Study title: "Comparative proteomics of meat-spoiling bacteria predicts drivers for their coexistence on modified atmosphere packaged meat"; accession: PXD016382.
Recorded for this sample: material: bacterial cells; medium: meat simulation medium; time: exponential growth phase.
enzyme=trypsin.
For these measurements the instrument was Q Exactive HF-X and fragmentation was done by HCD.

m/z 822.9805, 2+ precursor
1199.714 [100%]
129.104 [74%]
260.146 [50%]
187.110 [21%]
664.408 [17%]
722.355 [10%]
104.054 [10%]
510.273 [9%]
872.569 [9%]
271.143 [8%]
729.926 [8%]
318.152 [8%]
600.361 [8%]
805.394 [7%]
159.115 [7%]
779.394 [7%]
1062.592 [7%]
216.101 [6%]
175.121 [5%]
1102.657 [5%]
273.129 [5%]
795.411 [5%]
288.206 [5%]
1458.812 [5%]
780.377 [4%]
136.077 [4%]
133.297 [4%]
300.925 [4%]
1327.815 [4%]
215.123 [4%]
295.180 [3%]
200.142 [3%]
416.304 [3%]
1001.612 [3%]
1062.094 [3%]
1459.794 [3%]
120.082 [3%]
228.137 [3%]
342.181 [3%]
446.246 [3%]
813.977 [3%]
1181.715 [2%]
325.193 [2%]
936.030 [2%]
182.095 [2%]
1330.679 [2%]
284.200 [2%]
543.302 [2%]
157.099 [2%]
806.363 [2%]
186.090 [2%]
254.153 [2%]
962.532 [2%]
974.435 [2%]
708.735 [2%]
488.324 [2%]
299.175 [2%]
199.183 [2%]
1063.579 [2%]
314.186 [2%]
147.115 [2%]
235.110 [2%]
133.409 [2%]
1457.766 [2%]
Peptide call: SVMKPTEGTILTVIR
Est. probability: 0.99
Runners-up: none close
Precursor error: +11.2 ppm; Bond coverage: 9 of 14; Order taken from the database: S1-V2, G8-L11, T12-V13
Fragment annotation:
1199.714 [100%] (y11)
129.104 [74%] (?)
260.146 [50%] (internal-MK)
187.110 [21%] (b2)
664.408 [17%] (y12++)
722.355 [10%] (?)
104.054 [10%] (imm M)
510.273 [9%] (?)
872.569 [9%] (y8)
271.143 [8%] (?)
729.926 [8%] (y13++)
318.152 [8%] (b3)
600.361 [8%] (y11++)
805.394 [7%] (?)
159.115 [7%] (a2)
779.394 [7%] (?)
1062.592 [7%] (?)
216.101 [6%] (?)
175.121 [5%] (y1)
1102.657 [5%] (y10)
273.129 [5%] (?)
795.411 [5%] (?)
288.206 [5%] (y2)
1458.812 [5%] (?)
780.377 [4%] (?)
136.077 [4%] (?)
133.297 [4%] (?)
300.925 [4%] (?)
1327.815 [4%] (y12)
215.123 [4%] (?)
295.180 [3%] (?)
200.142 [3%] (?)
416.304 [3%] (?)
1001.612 [3%] (y9)
1062.094 [3%] (?)
1459.794 [3%] (?)
120.082 [3%] (?)
228.137 [3%] (?)
342.181 [3%] (?)
446.246 [3%] (b4)
813.977 [3%] (p-H2O++)
1181.715 [2%] (y11-H2O)
325.193 [2%] (?)
936.030 [2%] (?)
182.095 [2%] (?)
1330.679 [2%] (?)
284.200 [2%] (?)
543.302 [2%] (b5)
157.099 [2%] (?)
806.363 [2%] (?)
186.090 [2%] (?)
254.153 [2%] (?)
962.532 [2%] (?)
974.435 [2%] (?)
708.735 [2%] (?)
488.324 [2%] (y4)
299.175 [2%] (?)
199.183 [2%] (?)
1063.579 [2%] (?)
314.186 [2%] (?)
147.115 [2%] (?)
235.110 [2%] (?)
133.409 [2%] (?)
1457.766 [2%] (?)